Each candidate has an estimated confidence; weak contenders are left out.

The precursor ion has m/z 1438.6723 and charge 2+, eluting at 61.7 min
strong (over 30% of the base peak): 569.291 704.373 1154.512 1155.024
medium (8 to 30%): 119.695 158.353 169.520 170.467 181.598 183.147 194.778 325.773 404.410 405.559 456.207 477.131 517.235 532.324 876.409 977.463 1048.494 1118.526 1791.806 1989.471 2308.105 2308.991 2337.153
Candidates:
  VGDSPIPGAGAYADDTAGAAAATGN(deam)GDILMR, probable, 90%
Modified residues: deamidation on N25 | Elemental formula: C120H190N34O46S | Monoisotopic mass: 2875.3294 Da | Matched intensity: 67% | Backbone bonds with an ion: 8 of 30 | Organism: Homo sapiens | Order taken from the database: V1-P5, P7-Y12, A13-A21, G24-N25, G26-D27, I28-R31
Interpreted peaks:
532.324 y4
704.373 y6 +GD
876.409 y8 +GN(deam)
977.463 y9 +T
1048.494 y10 +A
1791.806 y19
1154.512 y25^2
456.207 b5
569.291 b6 +I
517.235 PGAGAY internal
1155.024 y25^2 M+1

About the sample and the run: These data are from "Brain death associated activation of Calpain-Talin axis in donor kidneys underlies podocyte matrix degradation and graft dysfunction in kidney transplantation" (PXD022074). This one is from Homo sapiens. Experimental condition: run type: fraction series; material: kidney cortex biopsy, pooled; fraction: gel slice 22. The peptides come from proteins digested with trypsin. Instrument: Q Exactive HF.